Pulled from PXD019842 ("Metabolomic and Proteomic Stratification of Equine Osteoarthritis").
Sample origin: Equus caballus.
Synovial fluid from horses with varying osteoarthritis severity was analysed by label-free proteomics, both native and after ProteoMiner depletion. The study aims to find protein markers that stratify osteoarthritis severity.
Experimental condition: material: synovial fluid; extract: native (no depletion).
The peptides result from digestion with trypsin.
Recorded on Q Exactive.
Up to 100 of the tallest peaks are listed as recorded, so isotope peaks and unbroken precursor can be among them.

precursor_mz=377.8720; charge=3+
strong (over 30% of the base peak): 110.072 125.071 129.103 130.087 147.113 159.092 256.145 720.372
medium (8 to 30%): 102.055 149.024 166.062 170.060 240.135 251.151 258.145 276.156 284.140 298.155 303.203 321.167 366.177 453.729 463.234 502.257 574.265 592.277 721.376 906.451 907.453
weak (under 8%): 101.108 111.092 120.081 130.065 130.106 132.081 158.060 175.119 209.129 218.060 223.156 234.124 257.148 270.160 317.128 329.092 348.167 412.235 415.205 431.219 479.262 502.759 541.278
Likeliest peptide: KPWKEC(cam)GVK [99%]
Modified residues: carbamidomethylation on C6 | Error: +3.1 ppm | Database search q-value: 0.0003 | Protein's organism: Equus caballus | Precursor neutral mass: 1130.594 Da | Residues the ladder does not order: G7-V8
Assignments: 129.103 is y1-H2O, 147.113 is y1, 130.087 is y1-NH3, 720.372 is y6, 159.092 is imm. W, 906.451 is y7, 592.277 is y5, 463.234 is y4, 721.376 is y6 13C, 907.453 is y7 13C, 574.265 is y5-H2O, 502.257 is y8²⁺, 453.729 is y7²⁺, 303.203 is y3, 102.055 is imm. E, 130.106 is y1-H2O 13C, 101.108 is a1, 415.205 is b6²⁺, 317.128 is internal C(cam)GV, 502.759 is y8²⁺ 13C, 412.235 is b3, 541.278 is internal PWKE, 209.129 is b2-NH3